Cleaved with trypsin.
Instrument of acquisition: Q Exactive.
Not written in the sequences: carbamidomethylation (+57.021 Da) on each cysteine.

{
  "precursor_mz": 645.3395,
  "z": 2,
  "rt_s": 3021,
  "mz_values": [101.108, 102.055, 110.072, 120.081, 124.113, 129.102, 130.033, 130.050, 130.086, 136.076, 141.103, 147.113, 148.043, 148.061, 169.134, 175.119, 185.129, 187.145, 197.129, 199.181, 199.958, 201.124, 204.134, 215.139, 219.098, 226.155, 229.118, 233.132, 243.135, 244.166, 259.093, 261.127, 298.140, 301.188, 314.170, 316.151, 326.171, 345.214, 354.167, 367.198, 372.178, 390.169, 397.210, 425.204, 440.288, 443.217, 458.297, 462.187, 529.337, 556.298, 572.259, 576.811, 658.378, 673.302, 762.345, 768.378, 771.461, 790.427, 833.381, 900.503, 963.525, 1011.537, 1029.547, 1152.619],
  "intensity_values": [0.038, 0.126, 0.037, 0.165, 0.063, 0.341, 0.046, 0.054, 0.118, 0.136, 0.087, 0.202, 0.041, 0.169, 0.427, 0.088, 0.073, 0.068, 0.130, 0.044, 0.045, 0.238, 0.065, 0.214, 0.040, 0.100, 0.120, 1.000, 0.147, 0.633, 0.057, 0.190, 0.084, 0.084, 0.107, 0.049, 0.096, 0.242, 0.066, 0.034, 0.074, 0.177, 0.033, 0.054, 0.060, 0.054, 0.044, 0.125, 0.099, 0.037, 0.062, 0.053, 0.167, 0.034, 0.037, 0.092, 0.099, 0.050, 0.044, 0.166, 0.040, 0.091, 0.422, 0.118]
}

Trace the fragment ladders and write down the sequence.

The precursor ion at m/z 645.3395 carries charge 2+, so its neutral mass is 1288.664 Da.

From the C-terminus, the y series, with water plus one proton (19.018) as its origin:
y1 147.113: +128.095 = K
y2 244.166: +97.053 = P
y3 345.214: +101.048 = T
y4 458.297: +113.083 = L/I
y5 529.337: +71.040 = A
y6 658.378: +129.041 = E
y7 771.461: +113.083 = L/I
y8 900.503: +129.042 = E
y9 1029.547: +129.044 = E
Gap between the last y ion and the whole peptide (MH+): 260.12 = possibly L/I + M(+15.99), or P + Y

b ions read from the N-terminal end; the starting point is a proton (1.007):
b2 261.127: +260.120 = possibly L/I + M(+15.99), or P + Y
b3 390.169: +129.042 = E

Result: <260.120>EELEALTPK, incomplete where a mass is shown. Read L as L or I.

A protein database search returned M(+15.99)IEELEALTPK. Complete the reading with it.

Gap 260.120 -> M(+15.99)I (260.119)
Total: 1288.658 Da calculated, 1288.664 Da from the precursor.

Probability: 0.99
Marked peaks: 147.11 [y1], 244.17 [y2], 345.21 [y3], 458.30 [y4], 529.34 [y5], 658.38 [y6], 771.46 [y7], 900.50 [y8], 1029.55 [y9], 261.13 [b2], 390.17 [b3], 129.10 [y1-H2O], 130.09 [y1-NH3], 226.16 [y2-H2O], 440.29 [y4-H2O], 1011.54 [y9-H2O], 197.13 [b2-CH4SO], 326.17 [b3-CH4SO], 768.38 [b7-CH4SO], 233.13 [a2], 185.13 [AL internal], 187.15 [LT-CO internal], 215.14 [LT internal], 243.14 [IE internal], 259.09 [EE internal], 314.17 [LEA internal], 354.17 [IEE-H2O internal], 372.18 [IEE internal], 443.22 [ELEA internal], 101.11 [imm(K)], 102.06 [imm(E)]